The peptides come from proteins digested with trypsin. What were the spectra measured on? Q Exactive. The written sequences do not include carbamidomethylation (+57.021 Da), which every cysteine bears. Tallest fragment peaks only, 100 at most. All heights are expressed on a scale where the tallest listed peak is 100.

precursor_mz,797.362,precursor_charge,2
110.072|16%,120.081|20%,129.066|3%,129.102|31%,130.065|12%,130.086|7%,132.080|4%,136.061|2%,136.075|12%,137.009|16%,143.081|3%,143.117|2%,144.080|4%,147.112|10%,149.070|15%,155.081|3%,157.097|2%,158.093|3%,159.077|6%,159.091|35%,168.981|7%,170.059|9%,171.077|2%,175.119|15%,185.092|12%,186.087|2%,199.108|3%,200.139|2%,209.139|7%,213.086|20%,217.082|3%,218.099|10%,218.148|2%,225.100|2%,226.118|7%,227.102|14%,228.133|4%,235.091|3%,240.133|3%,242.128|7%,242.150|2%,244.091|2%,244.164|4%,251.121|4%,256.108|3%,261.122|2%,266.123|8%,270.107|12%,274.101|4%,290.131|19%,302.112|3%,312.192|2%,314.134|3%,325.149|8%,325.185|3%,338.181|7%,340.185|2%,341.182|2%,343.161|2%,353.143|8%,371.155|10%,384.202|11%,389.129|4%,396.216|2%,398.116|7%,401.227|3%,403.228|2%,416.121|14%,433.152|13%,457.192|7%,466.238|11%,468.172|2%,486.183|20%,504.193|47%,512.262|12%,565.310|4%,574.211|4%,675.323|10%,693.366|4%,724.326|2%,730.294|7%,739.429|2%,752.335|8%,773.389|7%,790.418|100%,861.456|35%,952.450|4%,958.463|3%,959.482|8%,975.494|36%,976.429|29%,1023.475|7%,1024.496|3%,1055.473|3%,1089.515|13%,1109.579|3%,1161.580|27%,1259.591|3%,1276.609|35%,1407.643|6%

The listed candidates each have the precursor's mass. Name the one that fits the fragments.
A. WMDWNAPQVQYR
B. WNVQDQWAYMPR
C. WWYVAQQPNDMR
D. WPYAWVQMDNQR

A (WMDWNAPQVQYR). Count of matched b and y ions: 12 for A, 2 for B, 2 for C and 2 for D.

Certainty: 90%
Peak identities: 136.08 Y immonium, 158.09 y1-NH3, 159.09 W immonium, 175.12 y1, 290.13 a2, 325.19 int. PQV, 338.18 y2, 433.15 b3, 466.24 y3, 565.31 y4, 693.37 y5, 773.39 y6-NH3, 790.42 y6, 861.46 y7, 958.46 y8-NH3, 975.49 y8, 1161.58 y9, 1259.59 y10-NH3, 1276.61 y10, 1407.64 y11